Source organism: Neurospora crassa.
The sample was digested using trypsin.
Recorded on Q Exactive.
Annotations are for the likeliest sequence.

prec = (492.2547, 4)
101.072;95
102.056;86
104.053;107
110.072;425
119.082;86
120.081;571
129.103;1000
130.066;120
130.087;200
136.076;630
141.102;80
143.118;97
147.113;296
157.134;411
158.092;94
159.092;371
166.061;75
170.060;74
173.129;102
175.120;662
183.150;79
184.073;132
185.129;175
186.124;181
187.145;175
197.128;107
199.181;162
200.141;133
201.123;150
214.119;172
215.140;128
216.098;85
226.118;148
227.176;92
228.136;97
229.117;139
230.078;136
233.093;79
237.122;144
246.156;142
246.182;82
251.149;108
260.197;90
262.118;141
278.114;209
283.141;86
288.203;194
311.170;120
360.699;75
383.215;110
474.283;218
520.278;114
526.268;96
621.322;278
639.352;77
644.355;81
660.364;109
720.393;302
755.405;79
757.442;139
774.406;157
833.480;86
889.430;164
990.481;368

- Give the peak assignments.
  175.120  y1
246.156  y2
383.215  y3
520.278  y4
621.322  y5
311.170  y5²⁺
720.393  y6
360.699  y6²⁺
833.480  y7
278.114  b2
158.092  y1-NH3
102.056  Imm-E
110.072  Imm-H
136.076  Imm-Y

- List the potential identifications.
  YNVELDALNTIVTHHAR, 90%